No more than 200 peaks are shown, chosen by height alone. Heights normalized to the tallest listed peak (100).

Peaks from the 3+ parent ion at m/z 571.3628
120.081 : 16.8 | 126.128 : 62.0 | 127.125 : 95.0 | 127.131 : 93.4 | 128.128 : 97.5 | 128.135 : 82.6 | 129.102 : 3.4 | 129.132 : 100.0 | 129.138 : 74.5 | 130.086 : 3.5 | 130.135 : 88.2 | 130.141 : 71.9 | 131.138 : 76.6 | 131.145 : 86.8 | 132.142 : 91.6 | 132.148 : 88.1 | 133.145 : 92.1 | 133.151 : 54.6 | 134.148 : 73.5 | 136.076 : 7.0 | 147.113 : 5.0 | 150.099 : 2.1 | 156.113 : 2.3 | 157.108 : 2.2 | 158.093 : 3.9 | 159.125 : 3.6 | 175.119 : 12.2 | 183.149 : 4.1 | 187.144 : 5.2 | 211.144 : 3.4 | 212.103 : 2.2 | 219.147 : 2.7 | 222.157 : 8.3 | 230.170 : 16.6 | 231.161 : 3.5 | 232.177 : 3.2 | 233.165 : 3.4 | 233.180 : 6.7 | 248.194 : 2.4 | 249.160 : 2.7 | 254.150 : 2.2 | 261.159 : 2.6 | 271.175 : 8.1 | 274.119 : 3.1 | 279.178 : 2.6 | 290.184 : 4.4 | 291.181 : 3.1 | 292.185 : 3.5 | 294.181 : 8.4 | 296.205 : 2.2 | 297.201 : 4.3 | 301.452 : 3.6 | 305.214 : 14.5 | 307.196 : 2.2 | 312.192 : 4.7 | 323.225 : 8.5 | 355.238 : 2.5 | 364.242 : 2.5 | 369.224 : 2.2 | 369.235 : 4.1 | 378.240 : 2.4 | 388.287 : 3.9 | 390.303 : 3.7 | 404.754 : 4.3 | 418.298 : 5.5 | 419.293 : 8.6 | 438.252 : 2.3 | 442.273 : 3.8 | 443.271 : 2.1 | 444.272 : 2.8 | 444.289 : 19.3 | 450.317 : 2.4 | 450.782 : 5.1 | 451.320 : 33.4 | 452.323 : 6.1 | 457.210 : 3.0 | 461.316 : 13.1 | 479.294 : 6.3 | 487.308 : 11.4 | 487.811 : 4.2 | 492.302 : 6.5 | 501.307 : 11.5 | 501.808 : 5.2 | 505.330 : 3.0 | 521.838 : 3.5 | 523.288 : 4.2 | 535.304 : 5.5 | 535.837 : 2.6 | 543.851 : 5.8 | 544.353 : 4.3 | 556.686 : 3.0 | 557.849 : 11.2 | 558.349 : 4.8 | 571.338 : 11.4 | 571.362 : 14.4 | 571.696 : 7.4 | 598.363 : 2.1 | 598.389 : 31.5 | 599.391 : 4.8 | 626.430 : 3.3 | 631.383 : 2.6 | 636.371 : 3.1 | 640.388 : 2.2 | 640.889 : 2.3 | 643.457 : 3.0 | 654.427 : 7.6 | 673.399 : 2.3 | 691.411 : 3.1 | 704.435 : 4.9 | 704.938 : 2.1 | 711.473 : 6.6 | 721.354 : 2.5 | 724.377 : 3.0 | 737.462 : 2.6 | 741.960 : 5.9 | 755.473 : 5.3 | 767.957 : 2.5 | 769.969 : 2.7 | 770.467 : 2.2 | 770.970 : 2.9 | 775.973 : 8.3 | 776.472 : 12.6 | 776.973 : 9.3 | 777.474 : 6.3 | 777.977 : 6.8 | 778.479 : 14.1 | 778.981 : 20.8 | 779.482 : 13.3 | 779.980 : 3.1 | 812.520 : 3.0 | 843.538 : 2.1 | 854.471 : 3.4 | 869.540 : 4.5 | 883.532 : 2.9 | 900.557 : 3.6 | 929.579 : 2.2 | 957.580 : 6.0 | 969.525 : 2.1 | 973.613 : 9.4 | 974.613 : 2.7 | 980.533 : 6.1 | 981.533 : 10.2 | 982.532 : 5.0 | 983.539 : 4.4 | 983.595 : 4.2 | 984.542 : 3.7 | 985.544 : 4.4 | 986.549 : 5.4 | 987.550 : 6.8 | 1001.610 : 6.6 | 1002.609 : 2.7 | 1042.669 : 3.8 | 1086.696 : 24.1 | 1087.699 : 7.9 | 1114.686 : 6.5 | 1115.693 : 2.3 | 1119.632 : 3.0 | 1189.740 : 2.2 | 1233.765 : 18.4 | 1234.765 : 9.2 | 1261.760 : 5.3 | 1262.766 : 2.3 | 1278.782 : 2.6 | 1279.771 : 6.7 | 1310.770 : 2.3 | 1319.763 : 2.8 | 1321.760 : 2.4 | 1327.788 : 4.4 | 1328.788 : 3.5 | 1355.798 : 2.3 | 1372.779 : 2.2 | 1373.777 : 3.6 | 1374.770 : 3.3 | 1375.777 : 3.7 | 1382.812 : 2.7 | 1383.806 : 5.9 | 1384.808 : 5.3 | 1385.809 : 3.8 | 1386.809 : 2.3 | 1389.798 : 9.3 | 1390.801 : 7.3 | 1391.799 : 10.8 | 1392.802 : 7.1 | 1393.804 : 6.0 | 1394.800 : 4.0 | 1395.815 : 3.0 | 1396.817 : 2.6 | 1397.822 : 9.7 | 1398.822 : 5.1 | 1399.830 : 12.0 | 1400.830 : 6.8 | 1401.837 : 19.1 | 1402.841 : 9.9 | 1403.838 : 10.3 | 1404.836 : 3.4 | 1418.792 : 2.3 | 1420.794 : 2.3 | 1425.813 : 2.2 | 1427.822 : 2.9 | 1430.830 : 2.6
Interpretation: (+304.21)-RPLTAGTLFK(+304.21)
Confidence: firm, 99%
Also possible: nothing close
Mods: a TMTpro tag on the N-terminus and a TMTpro tag on K10; Chemical formula: C67[13C]14H136N16[15N]4O19; Theoretical neutral mass: 1711.0642 Da; Share of listed intensity explained: 71%; Cleavages seen: 6 of 9; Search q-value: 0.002; Protein's organism: Mus musculus; Precursor neutral mass: 1711.067 Da
Peak labels: 120.08 is Imm-F | 126.13 is reporter ion | 127.13 is reporter ion | 127.13 is reporter ion | 128.13 is reporter ion | 128.14 is reporter ion | 129.13 is reporter ion | 129.14 is reporter ion | 130.14 is reporter ion | 130.14 is reporter ion | 131.14 is reporter ion | 131.15 is reporter ion | 132.14 is reporter ion | 132.15 is reporter ion | 133.15 is reporter ion | 133.15 is reporter ion | 134.15 is reporter ion | 231.16 is b1^2 | 271.18 is b2-NH3^2 | 291.18 is y2-NH3^2 | 294.18 is int PLT-H2O | 305.21 is intact tag | 312.19 is int PLT | 378.24 is b4-NH3^2 | 442.27 is b6-NH3^2 | 450.78 is b6^2 | 451.32 is y1 | 452.32 is y1 M+1 | 461.32 is b1 | 492.30 is b7-H2O^2 | 501.31 is b7^2 | 501.81 is b7^2 M+1 | 557.85 is b8^2 | 558.35 is b8^2 M+1 | 571.36 is precursor^3 | 571.70 is precursor^3 M+1 | 598.39 is y2 | 599.39 is y2 M+1 | 631.38 is b9^2 | 643.46 is a3 | 654.43 is b3-NH3 | 711.47 is y3 | 755.47 is b4-NH3 | 812.52 is y4 | 843.54 is b5 | 869.54 is y5 | 883.53 is b6-NH3 | 900.56 is b6 | 973.61 is a7 | 974.61 is a7 M+1 | 983.60 is b7-H2O | 1001.61 is b7 | 1002.61 is b7 M+1 | 1086.70 is a8 | 1087.70 is a8 M+1 | 1114.69 is b8 | 1115.69 is b8 M+1 | 1233.77 is a9 | 1234.77 is a9 M+1 | 1261.76 is b9 | 1262.77 is b9 M+1

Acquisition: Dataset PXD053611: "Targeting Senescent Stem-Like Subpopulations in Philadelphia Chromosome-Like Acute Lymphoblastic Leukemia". The sample comes from Mus musculus. The sample: run type: fraction series; material: leukemia cells from xenograft; health: CRLF2-rearranged Ph-like B-cell acute lymphoblastic leukemia; treatment: ruxolitinib in vivo; extract: TiO2 phosphopeptide enrichment; mixed channels: ruxolitinib 0, 3, 7, 28, 56 days in two xenograft models; fraction: 18. Digestion was done with trypsin. Precursors were fragmented using HCD; instrument: Q Exactive HF.